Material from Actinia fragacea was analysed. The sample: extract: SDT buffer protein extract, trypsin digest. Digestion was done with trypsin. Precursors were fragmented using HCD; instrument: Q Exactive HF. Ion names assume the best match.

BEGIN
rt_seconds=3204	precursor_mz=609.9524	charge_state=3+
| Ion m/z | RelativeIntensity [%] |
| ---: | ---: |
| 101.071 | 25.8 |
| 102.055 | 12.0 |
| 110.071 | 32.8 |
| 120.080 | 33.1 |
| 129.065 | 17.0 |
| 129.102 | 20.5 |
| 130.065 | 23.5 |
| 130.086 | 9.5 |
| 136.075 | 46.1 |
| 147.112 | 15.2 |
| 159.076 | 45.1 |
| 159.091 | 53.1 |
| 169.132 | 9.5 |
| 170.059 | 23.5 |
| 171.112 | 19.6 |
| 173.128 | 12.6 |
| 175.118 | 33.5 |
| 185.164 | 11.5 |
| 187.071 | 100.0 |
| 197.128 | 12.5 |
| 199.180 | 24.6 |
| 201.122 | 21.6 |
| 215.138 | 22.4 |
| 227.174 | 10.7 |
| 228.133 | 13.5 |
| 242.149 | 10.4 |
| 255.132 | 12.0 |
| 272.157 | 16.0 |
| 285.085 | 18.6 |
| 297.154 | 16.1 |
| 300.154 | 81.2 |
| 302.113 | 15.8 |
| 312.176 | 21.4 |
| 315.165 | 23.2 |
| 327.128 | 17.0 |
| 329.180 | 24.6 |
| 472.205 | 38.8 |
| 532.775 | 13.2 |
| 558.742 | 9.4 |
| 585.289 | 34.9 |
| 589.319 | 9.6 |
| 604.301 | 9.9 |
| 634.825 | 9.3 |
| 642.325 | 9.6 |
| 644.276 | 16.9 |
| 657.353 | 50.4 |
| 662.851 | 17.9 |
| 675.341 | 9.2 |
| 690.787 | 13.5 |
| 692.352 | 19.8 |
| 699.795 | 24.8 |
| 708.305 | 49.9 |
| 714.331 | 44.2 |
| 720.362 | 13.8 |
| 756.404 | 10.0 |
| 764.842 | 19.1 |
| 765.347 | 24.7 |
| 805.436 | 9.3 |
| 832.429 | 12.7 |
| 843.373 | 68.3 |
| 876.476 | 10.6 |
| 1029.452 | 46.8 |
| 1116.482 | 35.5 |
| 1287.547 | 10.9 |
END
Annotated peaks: 101.071 is int. GA-CO, 102.055 is immonium E, 110.071 is immonium H, 129.065 is int. GA, 159.076 is a2, 159.091 is immonium W, 171.112 is int. LG, 175.118 is y1, 187.071 is b2, 199.180 is int. LL-CO, 227.174 is int. LL, 242.149 is int. LGA, 272.157 is a3, 300.154 is b3, 312.176 is y2, 472.205 is y3, 558.742 is y8 2+, 585.289 is y4, 644.276 is y10 2+, 699.795 is y12-NH3 2+, 708.305 is y12 2+, 714.331 is y5, 764.842 is y13 2+, 765.347 is y13 2+ isotope, 843.373 is y6, 1029.452 is y7, 1116.482 is y8, 1287.547 is y10
Hits:
  DALLGAGNSWEELC[Carbamidomethyl]HR | secure, 99%
Modifications: carbamidomethylation on C14; Calculated mass: 1826.8370 Da; Precursor mass error: -0.9 ppm; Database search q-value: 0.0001; Termini: one end was not made by the enzyme